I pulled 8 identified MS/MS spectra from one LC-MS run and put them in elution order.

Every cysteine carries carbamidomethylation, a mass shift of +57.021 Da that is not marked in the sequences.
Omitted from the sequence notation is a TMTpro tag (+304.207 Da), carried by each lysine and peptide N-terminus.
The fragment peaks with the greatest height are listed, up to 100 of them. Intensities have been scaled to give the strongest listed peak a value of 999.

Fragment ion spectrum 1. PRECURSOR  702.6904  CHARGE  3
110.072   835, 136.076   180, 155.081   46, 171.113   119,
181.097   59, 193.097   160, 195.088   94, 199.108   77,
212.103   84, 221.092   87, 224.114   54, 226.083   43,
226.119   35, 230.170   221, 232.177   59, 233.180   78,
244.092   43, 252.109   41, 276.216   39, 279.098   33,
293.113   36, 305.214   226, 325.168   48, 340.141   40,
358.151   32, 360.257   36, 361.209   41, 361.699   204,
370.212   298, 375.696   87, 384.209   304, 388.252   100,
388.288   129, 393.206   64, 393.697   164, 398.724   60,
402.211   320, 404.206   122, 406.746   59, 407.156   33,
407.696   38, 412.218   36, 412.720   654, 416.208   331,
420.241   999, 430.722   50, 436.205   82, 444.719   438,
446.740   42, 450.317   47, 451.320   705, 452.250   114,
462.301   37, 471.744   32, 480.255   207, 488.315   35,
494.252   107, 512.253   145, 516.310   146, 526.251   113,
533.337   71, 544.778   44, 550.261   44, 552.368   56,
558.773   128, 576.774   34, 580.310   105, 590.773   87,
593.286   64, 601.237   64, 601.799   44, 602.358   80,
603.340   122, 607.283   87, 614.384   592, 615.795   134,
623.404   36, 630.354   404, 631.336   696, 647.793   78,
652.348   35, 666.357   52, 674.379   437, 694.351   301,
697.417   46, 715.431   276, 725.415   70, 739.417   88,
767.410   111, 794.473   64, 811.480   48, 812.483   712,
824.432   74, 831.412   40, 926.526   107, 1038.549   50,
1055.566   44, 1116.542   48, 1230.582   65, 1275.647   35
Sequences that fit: {"M(ox)QNHGYENPTYK": "almost certain"}
Chemical formula: C80[13C]14H142N20[15N]4O28S
Calculated monoisotopic mass: 2105.0497 Da
Error: -0.2 ppm
From protein: Amyloid beta precursor like protein 2 (APLP2, Q06481)
Protein's organism: Homo sapiens
Peak labels: y1+ = 451.320, y2+ = 614.384, y3+ = 715.431, y4+ = 812.483, y4++ = 406.746, y5+ = 926.526, y6+ = 1055.566, y8+ = 1275.647, b1+ = 452.250, b2+ = 580.310, b3+ = 694.351, b4+ = 831.412, b4++ = 416.208, b5++ = 444.719, b6++ = 526.251, b7++ = 590.773, b8++ = 647.793, y3-H2O+ = 697.417, y4-H2O+ = 794.473, y6-NH3+ = 1038.549, b2-CH4SO+ = 516.310, b3-CH4SO+ = 630.354, b4-CH4SO+ = 767.410, b4-NH3++ = 407.696, b5-CH4SO+ = 824.432, b5-NH3++ = 436.205, b7-CH4SO+ = 1116.542, b8-CH4SO+ = 1230.582, a3+ = 666.357, internal HGY = 358.151, internal YEN = 407.156, immonium H = 110.072, immonium Y = 136.076, intact tag = 305.214

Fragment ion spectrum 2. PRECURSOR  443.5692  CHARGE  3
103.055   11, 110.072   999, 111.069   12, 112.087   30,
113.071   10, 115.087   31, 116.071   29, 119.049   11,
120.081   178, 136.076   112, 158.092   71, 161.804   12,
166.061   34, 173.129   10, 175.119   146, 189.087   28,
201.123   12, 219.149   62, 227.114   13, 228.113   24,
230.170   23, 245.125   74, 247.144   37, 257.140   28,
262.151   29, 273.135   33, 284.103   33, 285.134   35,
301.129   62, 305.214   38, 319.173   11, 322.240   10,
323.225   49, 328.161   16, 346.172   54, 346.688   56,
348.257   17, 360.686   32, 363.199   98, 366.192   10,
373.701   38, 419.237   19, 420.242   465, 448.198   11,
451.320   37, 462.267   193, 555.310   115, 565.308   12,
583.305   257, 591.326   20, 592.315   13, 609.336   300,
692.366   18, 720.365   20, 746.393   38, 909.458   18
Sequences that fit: {"DYHFVTSR": "almost certain"}
Chemical formula: C54[13C]7H90N14[15N]2O17
Calculated monoisotopic mass: 1327.6845 Da
Error: +0.9 ppm
From protein: Disks large homolog 1 (DLG1, Q12959)
Protein's organism: Homo sapiens
Peak labels: y1+ = 175.119, y2+ = 262.151, y3+ = 363.199, y4+ = 462.267, y5+ = 609.336, y6+ = 746.393, y6++ = 373.701, y7+ = 909.458, b1+ = 420.242, b2+ = 583.305, b3+ = 720.365, b3++ = 360.686, y1-NH3+ = 158.092, y2-NH3+ = 245.125, y3-NH3+ = 346.172, y5-H2O+ = 591.326, y5-NH3+ = 592.315, a2+ = 555.310, a3+ = 692.366, internal VT-CO = 173.129, internal TS = 189.087, internal VT = 201.123, internal FV-CO = 219.149, internal FV = 247.144, internal HF-CO = 257.140, internal YH-CO = 273.135, internal HF = 285.134, internal YH = 301.129, internal YHF = 448.198, immonium H = 110.072, immonium R-NH3 = 112.087, immonium F = 120.081, immonium Y = 136.076, intact tag = 305.214

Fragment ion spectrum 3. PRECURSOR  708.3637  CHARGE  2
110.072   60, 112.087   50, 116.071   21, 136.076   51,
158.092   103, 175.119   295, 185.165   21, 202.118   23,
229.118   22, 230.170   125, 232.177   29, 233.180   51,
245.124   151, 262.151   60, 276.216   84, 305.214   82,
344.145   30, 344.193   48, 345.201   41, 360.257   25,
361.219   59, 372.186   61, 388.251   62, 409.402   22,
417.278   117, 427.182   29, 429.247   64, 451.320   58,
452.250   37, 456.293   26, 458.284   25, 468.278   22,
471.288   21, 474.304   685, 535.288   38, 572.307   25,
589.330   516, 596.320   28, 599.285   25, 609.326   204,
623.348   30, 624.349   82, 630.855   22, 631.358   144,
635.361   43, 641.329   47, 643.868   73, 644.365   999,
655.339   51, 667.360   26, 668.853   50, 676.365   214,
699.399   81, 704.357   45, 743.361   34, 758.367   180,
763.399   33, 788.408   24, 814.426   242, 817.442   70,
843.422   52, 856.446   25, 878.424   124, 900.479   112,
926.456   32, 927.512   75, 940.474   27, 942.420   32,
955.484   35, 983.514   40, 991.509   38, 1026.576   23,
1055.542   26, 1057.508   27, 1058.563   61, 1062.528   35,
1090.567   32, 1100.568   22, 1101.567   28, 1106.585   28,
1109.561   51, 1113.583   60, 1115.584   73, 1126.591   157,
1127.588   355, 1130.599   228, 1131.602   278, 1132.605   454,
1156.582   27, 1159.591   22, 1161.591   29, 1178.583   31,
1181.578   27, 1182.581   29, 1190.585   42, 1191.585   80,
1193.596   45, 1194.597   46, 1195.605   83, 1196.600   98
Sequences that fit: {"M(ox)M(ox)LDDIVSR": "almost certain"}
Chemical formula: C52[13C]7H103N13[15N]2O20S2
Calculated monoisotopic mass: 1414.7121 Da
Error: +0.5 ppm
From protein: Far upstream element-binding protein 2 (KHSRP, Q92945)
Protein's organism: Homo sapiens
Peak labels: y1+ = 175.119, y2+ = 262.151, y3+ = 361.219, y4+ = 474.304, y5+ = 589.330, y6+ = 704.357, y7+ = 817.442, b1+ = 452.250, b2+ = 599.285, b5+ = 942.420, y1-NH3+ = 158.092, y2-NH3+ = 245.124, y3-NH3+ = 344.193, y4-H2O+ = 456.293, y5-NH3+ = 572.307, y8-CH4SO+ = 900.479, b2-CH4SO+ = 535.288, b4-CH4SO+ = 763.399, b5-CH4SO+ = 878.424, b6-CH4SO+ = 991.509, parent-CH4SO++ = 676.365, internal LDD = 344.145, immonium R-NH3 = 112.087, intact tag = 305.214

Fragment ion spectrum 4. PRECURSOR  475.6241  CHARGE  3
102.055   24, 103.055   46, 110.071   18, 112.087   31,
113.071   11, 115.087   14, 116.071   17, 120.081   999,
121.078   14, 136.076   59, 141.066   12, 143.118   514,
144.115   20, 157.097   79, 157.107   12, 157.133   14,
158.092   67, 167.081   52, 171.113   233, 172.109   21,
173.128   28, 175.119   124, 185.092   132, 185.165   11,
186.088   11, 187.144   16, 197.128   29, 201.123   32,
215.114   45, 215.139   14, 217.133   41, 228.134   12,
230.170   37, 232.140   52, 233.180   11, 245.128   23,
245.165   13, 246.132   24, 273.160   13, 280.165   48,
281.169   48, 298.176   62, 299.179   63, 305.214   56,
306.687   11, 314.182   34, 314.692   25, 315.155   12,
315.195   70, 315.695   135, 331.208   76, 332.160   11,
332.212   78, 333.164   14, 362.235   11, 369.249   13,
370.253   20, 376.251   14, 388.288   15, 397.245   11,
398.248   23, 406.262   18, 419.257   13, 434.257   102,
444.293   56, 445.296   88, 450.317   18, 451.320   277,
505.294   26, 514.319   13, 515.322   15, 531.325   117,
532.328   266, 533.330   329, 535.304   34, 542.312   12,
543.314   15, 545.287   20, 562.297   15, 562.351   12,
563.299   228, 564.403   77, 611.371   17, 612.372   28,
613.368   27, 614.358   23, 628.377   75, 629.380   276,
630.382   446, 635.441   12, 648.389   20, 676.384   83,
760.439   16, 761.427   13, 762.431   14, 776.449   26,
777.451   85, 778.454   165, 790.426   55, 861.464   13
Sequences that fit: {"EELNALK": "highly likely"}
Chemical formula: C51[13C]14H111N11[15N]4O19
Calculated monoisotopic mass: 1423.8532 Da
Error: -1.9 ppm
From protein: Leucine-rich repeat flightless-interacting protein 1 (LRRFIP1, Q32MZ4)
Protein's organism: Homo sapiens
Peak labels: y1+ = 451.320, y2+ = 564.403, y3+ = 635.441, y6+++ = 331.208, b1+ = 434.257, b2+ = 563.299, b3+ = 676.384, b4+ = 790.426, b5+ = 861.464, b2-H2O+ = 545.287, a1+ = 406.262, a2+ = 535.304, a3+ = 648.389, a4+ = 762.431, immonium E = 102.055, intact tag = 305.214

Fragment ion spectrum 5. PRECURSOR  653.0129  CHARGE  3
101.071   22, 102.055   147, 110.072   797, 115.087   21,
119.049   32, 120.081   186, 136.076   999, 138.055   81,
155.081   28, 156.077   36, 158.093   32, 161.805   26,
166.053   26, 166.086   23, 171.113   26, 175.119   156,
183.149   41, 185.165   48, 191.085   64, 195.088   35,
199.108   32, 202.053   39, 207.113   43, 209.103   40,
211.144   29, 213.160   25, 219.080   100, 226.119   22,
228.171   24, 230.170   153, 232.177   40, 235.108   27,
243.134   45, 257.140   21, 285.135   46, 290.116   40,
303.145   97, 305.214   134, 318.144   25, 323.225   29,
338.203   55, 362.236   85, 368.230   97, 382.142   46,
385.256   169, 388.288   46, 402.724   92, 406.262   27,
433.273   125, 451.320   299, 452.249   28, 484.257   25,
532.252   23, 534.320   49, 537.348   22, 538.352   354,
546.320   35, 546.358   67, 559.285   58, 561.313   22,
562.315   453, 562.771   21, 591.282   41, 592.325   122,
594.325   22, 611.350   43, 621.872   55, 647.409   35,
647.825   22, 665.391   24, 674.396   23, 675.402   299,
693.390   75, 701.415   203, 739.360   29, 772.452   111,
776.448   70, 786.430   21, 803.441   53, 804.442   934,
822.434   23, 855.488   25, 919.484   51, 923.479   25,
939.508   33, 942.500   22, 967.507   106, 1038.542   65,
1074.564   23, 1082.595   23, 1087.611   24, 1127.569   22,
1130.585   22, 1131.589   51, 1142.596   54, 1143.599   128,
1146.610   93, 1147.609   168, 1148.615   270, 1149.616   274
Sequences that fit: {"GAEIEYAM(ox)AYSK": "almost certain"}
Chemical formula: C75[13C]14H139N15[15N]4O27S
Calculated monoisotopic mass: 1956.0160 Da
Error: +0.5 ppm
From protein: Myeloid-derived growth factor (MYDGF, Q969H8)
Protein's organism: Homo sapiens
Peak labels: y1+ = 451.320, y2+ = 538.352, y3+ = 701.415, y4+ = 772.452, y5+ = 919.484, b1+ = 362.236, b2+ = 433.273, b3+ = 562.315, b4+ = 675.402, b5+ = 804.442, b6+ = 967.507, b7+ = 1038.542, y5-CH4SO+ = 855.488, b5-H2O+ = 786.430, a3+ = 534.320, a4+ = 647.409, a5+ = 776.448, a6+ = 939.508, internal AM(ox)-CO = 191.085, internal YA-CO = 207.113, internal AM(ox) = 219.080, internal YA = 235.108, internal EI = 243.134, internal AM(ox)A = 290.116, internal YAM(ox) = 382.142, immonium E = 102.055, immonium Y = 136.076, intact tag = 305.214

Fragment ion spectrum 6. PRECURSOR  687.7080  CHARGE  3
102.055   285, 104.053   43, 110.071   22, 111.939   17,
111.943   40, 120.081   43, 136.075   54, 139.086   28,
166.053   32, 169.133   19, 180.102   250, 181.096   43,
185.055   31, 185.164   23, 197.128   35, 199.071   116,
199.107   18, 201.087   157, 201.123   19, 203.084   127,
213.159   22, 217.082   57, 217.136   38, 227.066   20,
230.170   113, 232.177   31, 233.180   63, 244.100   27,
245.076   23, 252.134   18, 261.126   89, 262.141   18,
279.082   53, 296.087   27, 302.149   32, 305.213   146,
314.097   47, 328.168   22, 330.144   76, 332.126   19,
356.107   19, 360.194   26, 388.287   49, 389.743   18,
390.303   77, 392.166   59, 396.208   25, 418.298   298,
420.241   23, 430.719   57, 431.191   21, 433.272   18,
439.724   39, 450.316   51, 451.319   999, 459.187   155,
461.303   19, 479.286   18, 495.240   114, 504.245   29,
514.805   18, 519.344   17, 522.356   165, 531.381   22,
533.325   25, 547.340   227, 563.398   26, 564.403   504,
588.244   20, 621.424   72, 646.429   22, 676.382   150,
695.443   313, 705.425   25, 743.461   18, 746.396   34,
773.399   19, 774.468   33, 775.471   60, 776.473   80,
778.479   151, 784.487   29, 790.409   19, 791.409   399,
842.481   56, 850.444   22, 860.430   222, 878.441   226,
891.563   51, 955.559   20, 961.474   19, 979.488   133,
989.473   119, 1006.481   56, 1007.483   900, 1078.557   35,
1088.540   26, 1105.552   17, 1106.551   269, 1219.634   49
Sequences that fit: {"IEEDSEVLM(ox)MIK": "almost certain"}
Chemical formula: C77[13C]14H155N15[15N]4O29S2
Calculated monoisotopic mass: 2060.1031 Da
Error: -0.4 ppm
From protein: Protein CutA (CUTA, O60888)
Protein's organism: Homo sapiens
Peak labels: y1+ = 451.319, y2+ = 564.403, y3+ = 695.443, y4+ = 842.481, y5+ = 955.559, b1+ = 418.298, b2+ = 547.340, b3+ = 676.382, b4+ = 791.409, b5+ = 878.441, b6+ = 1007.483, b7+ = 1106.551, b8+ = 1219.634, y4-CH4SO+ = 778.479, y5-CH4SO+ = 891.563, b4-H2O+ = 773.399, b5-H2O+ = 860.430, b6-H2O+ = 989.473, b7-H2O+ = 1088.540, a1+ = 390.303, a2+ = 519.344, a5+ = 850.444, a6+ = 979.488, a7+ = 1078.557, internal VL-CO = 185.164, internal SE-H2O = 199.071, internal VL = 213.159, internal SE = 217.082, internal ED-H2O = 227.066, internal ED = 245.076, internal LM(ox) = 261.126, internal M(ox)M = 279.082, internal VLM(ox) = 360.194, internal LM(ox)M = 392.166, immonium E = 102.055, immonium M = 104.053, intact tag = 305.213

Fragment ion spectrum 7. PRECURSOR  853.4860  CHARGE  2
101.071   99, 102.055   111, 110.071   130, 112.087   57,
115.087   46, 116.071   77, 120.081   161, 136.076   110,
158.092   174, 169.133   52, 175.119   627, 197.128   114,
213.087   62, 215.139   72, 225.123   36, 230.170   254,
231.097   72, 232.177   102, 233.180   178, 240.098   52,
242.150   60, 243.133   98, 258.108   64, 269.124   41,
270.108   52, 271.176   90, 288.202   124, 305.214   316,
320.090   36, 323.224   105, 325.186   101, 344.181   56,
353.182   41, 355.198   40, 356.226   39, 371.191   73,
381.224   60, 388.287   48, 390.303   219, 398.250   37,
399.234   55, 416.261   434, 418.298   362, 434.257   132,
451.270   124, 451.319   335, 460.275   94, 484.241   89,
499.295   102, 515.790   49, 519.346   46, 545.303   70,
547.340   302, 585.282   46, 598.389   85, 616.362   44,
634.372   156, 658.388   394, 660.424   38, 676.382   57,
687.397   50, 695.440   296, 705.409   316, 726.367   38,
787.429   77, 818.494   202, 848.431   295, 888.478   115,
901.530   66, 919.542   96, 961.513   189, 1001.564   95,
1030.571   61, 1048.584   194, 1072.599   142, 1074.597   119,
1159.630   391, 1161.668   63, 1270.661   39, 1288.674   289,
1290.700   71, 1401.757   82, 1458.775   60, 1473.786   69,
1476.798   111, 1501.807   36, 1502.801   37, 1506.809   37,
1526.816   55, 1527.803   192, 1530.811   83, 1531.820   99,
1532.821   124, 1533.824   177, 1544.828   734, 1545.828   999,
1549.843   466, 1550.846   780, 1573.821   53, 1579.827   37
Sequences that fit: {"LESALTELEQLR": "almost certain"}
Chemical formula: C68[13C]7H129N17[15N]2O25
Calculated monoisotopic mass: 1704.9583 Da
Error: -0.5 ppm
From protein: Nucleoprotein TPR (TPR, P12270)
Protein's organism: Homo sapiens
Peak labels: y1+ = 175.119, y2+ = 288.202, y3+ = 416.261, y4+ = 545.303, y5+ = 658.388, y6+ = 787.429, y7+ = 888.478, y8+ = 1001.564, y9+ = 1072.599, y10+ = 1159.630, y11+ = 1288.674, b1+ = 418.298, b2+ = 547.340, b3+ = 634.372, b4+ = 705.409, b5+ = 818.494, b6+ = 919.542, b7+ = 1048.584, b8+ = 1161.668, b9+ = 1290.700, y1-NH3+ = 158.092, y2-NH3+ = 271.176, y3-H2O+ = 398.250, y3-NH3+ = 399.234, y11-H2O+ = 1270.661, b3-H2O+ = 616.362, b4-H2O+ = 687.397, b6-H2O+ = 901.530, b7-H2O+ = 1030.571, a1+ = 390.303, a2+ = 519.346, internal LTE = 344.181, internal LEQ-H2O = 353.182, internal LEQ = 371.191, immonium Q = 101.071, immonium E = 102.055, immonium R-NH3 = 112.087, intact tag = 305.214

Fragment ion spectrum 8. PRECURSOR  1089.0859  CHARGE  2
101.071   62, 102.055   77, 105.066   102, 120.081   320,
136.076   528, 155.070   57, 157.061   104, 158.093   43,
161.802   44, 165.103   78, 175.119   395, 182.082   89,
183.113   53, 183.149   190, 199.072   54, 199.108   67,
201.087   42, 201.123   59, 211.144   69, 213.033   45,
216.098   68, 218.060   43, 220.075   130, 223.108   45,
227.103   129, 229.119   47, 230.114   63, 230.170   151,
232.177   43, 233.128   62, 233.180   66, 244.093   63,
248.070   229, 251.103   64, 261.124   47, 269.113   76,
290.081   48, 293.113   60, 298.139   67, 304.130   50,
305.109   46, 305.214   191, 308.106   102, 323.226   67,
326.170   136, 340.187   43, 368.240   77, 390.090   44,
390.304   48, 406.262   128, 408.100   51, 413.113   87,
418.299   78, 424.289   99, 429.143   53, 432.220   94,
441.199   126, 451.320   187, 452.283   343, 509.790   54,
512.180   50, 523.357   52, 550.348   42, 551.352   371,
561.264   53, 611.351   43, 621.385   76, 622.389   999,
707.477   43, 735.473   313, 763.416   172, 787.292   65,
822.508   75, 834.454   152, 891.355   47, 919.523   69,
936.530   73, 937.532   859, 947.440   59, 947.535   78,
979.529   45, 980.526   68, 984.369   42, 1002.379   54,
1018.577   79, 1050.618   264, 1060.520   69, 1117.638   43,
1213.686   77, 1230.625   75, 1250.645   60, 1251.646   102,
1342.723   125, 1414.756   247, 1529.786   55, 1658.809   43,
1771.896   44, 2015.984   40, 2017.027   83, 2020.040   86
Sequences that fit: {"TIEDAIAVLSVAEEAADR": "almost certain"}
Chemical formula: C87[13C]7H158N22[15N]2O34
Calculated monoisotopic mass: 2176.1548 Da
Error: +1.1 ppm
From protein: Coiled-coil domain-containing protein 124 (CCDC124, Q96CT7)
Protein's organism: Homo sapiens
Peak labels: y1+ = 175.119, y4+ = 432.220, y5+ = 561.264, y9+ = 947.440, y10+ = 1060.520, y12+ = 1230.625, y14+ = 1414.756, y15+ = 1529.786, y16+ = 1658.809, y17+ = 1771.896, b1+ = 406.262, b4+ = 763.416, b5+ = 834.454, b6+ = 947.535, b7+ = 1018.577, b8+ = 1117.638, y1-NH3+ = 158.093, immonium E = 102.055, intact tag = 305.214

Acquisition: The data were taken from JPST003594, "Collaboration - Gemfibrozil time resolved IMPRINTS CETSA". Taxonomy: Homo sapiens. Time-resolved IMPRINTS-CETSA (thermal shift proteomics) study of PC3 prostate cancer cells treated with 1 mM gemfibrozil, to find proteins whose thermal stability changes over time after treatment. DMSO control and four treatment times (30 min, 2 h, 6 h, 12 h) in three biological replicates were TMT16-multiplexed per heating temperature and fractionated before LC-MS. PC3 cells treated with gemfibrozil or DMSO, heat-challenged at several temperatures, soluble proteins digested, TMT16 labelled and pooled per temperature, fractionated offline, analysed on a Q Exactive. Experimental condition: strain: PC3; fraction: 8. The proteins underwent trypsin digestion. Instrument and fragmentation method: Q Exactive, HCD.